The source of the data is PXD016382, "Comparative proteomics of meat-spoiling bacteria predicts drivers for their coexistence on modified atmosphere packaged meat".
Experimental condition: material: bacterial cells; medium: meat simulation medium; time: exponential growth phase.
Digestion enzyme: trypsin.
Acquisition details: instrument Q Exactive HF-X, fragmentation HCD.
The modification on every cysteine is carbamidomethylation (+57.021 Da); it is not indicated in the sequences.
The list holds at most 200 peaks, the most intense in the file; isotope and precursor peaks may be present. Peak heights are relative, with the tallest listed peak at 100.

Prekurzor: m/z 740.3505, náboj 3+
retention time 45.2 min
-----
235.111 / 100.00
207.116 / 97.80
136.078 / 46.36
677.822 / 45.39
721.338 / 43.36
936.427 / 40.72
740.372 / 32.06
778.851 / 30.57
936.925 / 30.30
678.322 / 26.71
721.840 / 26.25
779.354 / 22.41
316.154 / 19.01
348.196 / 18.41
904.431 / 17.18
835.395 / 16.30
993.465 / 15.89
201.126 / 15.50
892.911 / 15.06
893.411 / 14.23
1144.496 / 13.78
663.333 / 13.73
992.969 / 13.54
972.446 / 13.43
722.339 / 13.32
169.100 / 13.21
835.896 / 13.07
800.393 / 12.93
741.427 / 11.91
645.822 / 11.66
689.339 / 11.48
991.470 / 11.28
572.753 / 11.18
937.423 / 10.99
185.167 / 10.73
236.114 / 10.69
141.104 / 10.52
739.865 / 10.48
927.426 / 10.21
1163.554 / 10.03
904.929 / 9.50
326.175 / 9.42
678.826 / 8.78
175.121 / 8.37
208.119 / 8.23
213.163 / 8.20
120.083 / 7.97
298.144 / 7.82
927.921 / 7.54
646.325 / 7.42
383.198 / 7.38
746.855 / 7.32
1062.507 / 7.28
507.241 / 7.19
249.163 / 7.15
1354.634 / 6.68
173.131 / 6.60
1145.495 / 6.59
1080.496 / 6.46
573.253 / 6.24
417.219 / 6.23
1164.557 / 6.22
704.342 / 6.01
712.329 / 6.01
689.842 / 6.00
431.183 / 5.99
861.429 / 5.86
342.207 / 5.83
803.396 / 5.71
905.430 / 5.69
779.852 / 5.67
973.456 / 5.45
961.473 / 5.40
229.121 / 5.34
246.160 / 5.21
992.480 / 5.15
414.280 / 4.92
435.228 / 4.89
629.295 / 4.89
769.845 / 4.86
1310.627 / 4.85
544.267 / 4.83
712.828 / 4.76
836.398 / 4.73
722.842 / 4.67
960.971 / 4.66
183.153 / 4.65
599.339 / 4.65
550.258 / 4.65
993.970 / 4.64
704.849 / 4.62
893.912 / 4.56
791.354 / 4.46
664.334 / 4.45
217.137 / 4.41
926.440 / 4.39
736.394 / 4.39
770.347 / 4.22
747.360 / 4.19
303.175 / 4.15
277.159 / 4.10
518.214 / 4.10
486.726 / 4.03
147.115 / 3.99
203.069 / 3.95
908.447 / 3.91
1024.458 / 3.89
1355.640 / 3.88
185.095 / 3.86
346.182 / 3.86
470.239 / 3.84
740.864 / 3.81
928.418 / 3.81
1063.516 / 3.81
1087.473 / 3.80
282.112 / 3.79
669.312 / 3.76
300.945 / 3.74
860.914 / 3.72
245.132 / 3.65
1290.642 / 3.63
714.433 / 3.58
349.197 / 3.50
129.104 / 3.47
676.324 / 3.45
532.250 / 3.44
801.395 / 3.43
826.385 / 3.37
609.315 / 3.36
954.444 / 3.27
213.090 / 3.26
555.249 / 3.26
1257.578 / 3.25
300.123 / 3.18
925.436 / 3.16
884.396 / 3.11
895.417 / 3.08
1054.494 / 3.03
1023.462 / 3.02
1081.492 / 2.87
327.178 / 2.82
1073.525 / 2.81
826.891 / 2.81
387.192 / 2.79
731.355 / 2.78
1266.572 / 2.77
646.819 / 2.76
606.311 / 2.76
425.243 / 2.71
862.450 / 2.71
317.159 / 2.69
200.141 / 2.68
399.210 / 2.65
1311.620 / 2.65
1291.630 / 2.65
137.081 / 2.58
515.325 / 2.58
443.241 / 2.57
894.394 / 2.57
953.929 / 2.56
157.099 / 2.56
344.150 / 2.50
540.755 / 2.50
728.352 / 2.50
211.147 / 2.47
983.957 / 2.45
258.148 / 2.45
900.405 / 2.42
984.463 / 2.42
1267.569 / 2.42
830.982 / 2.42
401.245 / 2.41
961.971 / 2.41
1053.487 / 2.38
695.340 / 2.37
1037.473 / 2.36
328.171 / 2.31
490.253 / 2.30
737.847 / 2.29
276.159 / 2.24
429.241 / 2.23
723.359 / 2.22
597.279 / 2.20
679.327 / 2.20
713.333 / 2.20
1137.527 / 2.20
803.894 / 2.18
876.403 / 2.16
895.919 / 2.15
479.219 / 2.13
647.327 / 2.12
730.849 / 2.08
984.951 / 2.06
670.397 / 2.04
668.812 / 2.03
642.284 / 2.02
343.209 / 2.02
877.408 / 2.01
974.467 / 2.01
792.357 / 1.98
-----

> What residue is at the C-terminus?
R, arginine.

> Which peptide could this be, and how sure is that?
AYLSDLDSPIGDGDHGVNM(ox)AR
Probability correct: 0.99
Alternative assignments: -

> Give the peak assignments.
129.104 is internal GV-CO, 136.078 is Imm-Y, 137.081 is Imm-Y M+1, 157.099 is internal GV, 173.131 is internal LS-CO, 175.121 is y1, 183.153 is internal PI-CO, 185.095 is internal SP, 201.126 is internal LS, 203.069 is internal SD, 207.116 is a2, 208.119 is a2 M+1, 211.147 is internal PI, 229.121 is internal DL, 235.111 is b2, 236.114 is b2 M+1, 246.160 is y2, 249.163 is internal YL-CO, 277.159 is internal YL, 282.112 is internal DSP-H2O, 298.144 is internal LSD-H2O, 300.123 is internal DSP, 316.154 is internal LSD, 317.159 is internal LSD M+1, 344.150 is internal DLD, 348.196 is b3, 349.197 is b3 M+1, 383.198 is internal PIGD, 417.219 is b4-H2O, 429.241 is internal LSDL, 431.183 is internal SDLD, 435.228 is b4, 443.241 is y4-CH4SO, 479.219 is internal YLSD, 486.726 is y9(2+), 507.241 is y4, 532.250 is b5-H2O, 540.755 is y11-CH4SO(2+), 550.258 is b5, 555.249 is internal PIGDGD, 572.753 is y11(2+), 573.253 is y11(2+) M+1, 606.311 is y5, 629.295 is y12(2+), 645.822 is y13-CH4SO(2+), 646.325 is y13-CH4SO(2+) M+1, 668.812 is y13-H2O(2+), 669.312 is y13-NH3(2+), 677.822 is y13(2+), 678.322 is y13(2+) M+1, 678.826 is y13(2+) M+2, 679.327 is y13(2+) M+3, 689.339 is y14-CH4SO(2+), 689.842 is y14-CH4SO(2+) M+1, 712.329 is y14-H2O(2+), 712.828 is y14-H2O(2+) M+1, 713.333 is y14-H2O(2+) M+2, 721.338 is y14(2+), 721.840 is y14(2+) M+1, 722.339 is y14(2+) M+2, 722.842 is y14(2+) M+3, 736.394 is y7-CH4SO, 769.845 is b15-H2O(2+), 770.347 is b15-H2O(2+) M+1, 778.851 is b15(2+), 779.354 is b15(2+) M+1, 779.852 is b15(2+) M+2, 800.393 is y7, 801.395 is y7 M+1, 803.396 is y16-CH4SO(2+), 803.894 is y16-CH4SO(2+) M+1, 826.385 is y16-H2O(2+), 826.891 is y16-H2O(2+) M+1, 835.395 is y16(2+), 835.896 is y16(2+) M+1, 836.398 is y16(2+) M+2, 860.914 is y17-CH4SO(2+), 884.396 is y17-NH3(2+), 892.911 is y17(2+), 893.411 is y17(2+) M+1, 893.912 is y17(2+) M+2, 904.431 is y18-CH4SO(2+), 904.929 is y18-CH4SO(2+) M+1, 905.430 is y18-CH4SO(2+) M+2, 908.447 is y9-CH4SO, 927.426 is y18-H2O(2+), 927.921 is y18-H2O(2+) M+1, 928.418 is y18-H2O(2+) M+2, 936.427 is y18(2+), 936.925 is y18(2+) M+1, 937.423 is y18(2+) M+2, 960.971 is y19-CH4SO(2+), 961.473 is y19-CH4SO(2+) M+1, 961.971 is y19-CH4SO(2+) M+2, 972.446 is y9, 973.456 is y9 M+1, 974.467 is y9 M+2, 983.957 is y19-H2O(2+), 984.463 is y19-H2O(2+) M+1, 992.969 is y19(2+), 993.465 is y19(2+) M+1, 993.970 is y19(2+) M+2, 1080.496 is y11-CH4SO, 1081.492 is y11-CH4SO M+1, 1087.473 is y10, 1144.496 is y11, 1145.495 is y11 M+1, 1257.578 is y12, 1290.642 is y13-CH4SO, 1354.634 is y13, 1355.640 is y13 M+1
Probably mixed in: APFTASIDADDVEK (2+), giving 147.115 is y1, 169.100 is b2, 276.159 is y2, 676.324 is y6, 791.354 is y7, 991.470 is y9, 1062.507 is y10, 1163.554 is y11, 1310.627 is y12